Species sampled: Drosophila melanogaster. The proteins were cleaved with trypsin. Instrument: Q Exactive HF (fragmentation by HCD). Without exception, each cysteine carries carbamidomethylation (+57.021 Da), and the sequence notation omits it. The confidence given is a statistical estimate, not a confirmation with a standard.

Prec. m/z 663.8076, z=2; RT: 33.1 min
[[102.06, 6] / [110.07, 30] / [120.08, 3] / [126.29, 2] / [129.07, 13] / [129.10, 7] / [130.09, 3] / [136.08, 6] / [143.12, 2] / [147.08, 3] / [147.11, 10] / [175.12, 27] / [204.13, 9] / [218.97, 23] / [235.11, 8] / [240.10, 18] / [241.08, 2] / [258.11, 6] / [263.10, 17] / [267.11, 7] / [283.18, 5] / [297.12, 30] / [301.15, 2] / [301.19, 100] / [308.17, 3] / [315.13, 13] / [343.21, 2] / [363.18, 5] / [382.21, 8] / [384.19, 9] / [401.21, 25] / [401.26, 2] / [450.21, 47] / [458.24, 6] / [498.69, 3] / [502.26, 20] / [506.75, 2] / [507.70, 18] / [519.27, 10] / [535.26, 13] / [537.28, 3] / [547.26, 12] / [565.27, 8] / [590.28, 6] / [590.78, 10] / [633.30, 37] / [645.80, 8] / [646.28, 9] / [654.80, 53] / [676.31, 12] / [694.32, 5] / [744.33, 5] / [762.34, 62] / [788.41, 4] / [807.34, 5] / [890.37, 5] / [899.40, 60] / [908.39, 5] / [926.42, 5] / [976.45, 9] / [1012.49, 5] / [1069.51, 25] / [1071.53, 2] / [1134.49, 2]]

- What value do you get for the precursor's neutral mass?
  Applying (m/z − 1.00728) × 2 yields 1325.601 Da.

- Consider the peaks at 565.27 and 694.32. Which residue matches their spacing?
  The difference is 129.05, which corresponds to glutamate (E), residue mass 129.04.

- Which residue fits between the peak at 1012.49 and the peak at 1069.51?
  Gap: 57.02 | Match: glycine (G) | Residue mass: 57.02

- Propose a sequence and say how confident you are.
  EQGLHEMTPER [firm, 99%]

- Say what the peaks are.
  102.06 [a1] | 110.07 [imm(H)] | 175.12 [y1] | 240.10 [b2-H2O] | 241.08 [b2-NH3] | 258.11 [b2] | 267.11 [internal HE] | 297.12 [b3-H2O] | 308.17 [internal GLH] | 315.13 [b3] | 384.19 [y3-NH3] | 401.21 [y3] | 450.21 [y7(2+)] | 502.26 [y4] | 506.75 [y8(2+)] | 535.26 [y9(2+)] | 537.28 [a5] | 547.26 [b5-H2O] | 565.27 [b5] | 590.28 [y10-H2O(2+)] | 590.78 [y10-NH3(2+)] | 633.30 [y5] | 654.80 [prec-H2O(2+)] | 676.31 [b6-H2O] | 694.32 [b6] | 744.33 [y6-H2O] | 762.34 [y6] | 807.34 [b7-H2O] | 899.40 [y7] | 908.39 [b8-H2O] | 1012.49 [y8] | 1069.51 [y9] | 1134.49 [b10-H2O]